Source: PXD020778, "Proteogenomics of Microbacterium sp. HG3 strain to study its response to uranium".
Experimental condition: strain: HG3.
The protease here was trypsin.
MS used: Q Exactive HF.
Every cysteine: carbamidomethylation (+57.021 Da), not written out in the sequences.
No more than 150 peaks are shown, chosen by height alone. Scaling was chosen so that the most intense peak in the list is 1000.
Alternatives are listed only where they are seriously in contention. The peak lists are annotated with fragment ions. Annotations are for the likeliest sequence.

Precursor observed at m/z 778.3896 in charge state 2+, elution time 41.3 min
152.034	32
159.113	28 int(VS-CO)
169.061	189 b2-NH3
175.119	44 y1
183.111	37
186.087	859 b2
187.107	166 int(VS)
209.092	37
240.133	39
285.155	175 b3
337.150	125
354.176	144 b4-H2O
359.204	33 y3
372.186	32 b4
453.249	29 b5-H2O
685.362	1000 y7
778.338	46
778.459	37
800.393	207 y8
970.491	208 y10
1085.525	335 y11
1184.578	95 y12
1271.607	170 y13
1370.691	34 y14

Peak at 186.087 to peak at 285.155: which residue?
The residue mass of valine (V) is 99.068, which matches the gap of 99.068.

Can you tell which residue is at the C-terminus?
R = arginine.

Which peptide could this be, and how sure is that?
GQVSVDGIDPGTASPR (near certain)

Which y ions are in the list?
y1, y3, y7, y8, y10, y11, y12, y13 and y14.

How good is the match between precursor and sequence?
The calculated m/z is 778.3892, so the error is +0.5 ppm.

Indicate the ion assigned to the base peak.
Assignment for m/z 685.362: y7, i.e. the last 7 residues (PGTASPR), charge 1+.

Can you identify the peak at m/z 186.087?
m/z 186.087 is identified as b2, representing the first 2 residues (GQ), charge 1+.